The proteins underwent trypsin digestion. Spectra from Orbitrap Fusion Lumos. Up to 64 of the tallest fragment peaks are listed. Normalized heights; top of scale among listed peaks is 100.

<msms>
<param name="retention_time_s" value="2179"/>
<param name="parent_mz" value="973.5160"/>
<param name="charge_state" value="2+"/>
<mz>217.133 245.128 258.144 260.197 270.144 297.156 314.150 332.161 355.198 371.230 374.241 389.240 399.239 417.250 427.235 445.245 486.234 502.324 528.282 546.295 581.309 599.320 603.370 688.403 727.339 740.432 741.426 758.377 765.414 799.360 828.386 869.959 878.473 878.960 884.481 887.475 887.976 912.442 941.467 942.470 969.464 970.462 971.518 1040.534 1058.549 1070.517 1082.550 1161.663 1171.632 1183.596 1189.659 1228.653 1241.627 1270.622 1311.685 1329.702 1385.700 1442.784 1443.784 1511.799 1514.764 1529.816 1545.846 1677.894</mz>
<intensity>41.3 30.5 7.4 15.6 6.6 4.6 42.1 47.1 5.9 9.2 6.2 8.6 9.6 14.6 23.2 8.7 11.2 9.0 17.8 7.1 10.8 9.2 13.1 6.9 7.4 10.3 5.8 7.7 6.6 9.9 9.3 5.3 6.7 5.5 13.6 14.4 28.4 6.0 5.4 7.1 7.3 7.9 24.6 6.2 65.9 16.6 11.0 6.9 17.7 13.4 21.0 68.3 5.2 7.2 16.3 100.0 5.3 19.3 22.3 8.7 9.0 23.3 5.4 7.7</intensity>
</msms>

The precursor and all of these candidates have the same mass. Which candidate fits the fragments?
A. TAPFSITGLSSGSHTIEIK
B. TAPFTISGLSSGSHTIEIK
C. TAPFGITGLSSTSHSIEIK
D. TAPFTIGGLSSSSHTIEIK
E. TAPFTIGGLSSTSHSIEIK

Answer: A, TAPFSITGLSSGSHTIEIK. Matched ions (b and y): 16 for A, 14 for B, 7 for C, 9 for D and 7 for E.

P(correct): 99%
Peak annotations: 217.133 (int(PF-CO)) | 245.128 (int(PF)) | 258.144 (int(GLS)) | 260.197 (y2) | 270.144 (b3) | 314.150 (int(PFS-H2O)) | 332.161 (int(PFS)) | 371.230 (y3-H2O) | 389.240 (y3) | 445.245 (int(PFSI)) | 486.234 (b5-H2O) | 502.324 (y4) | 546.295 (int(PFSIT)) | 599.320 (b6-H2O) | 603.370 (y5) | 740.432 (y6) | 765.414 (y15++) | 878.473 (y17-H2O++) | 878.960 (y17-NH3++) | 884.481 (y8) | 887.475 (y17++) | 887.976 (y17++ isotope) | 971.518 (y9) | 1040.534 (y10-H2O) | 1058.549 (y10) | 1171.632 (y11) | 1228.653 (y12) | 1311.685 (y13-H2O) | 1329.702 (y13) | 1442.784 (y14) | 1443.784 (y14 isotope) | 1511.799 (y15-H2O) | 1529.816 (y15)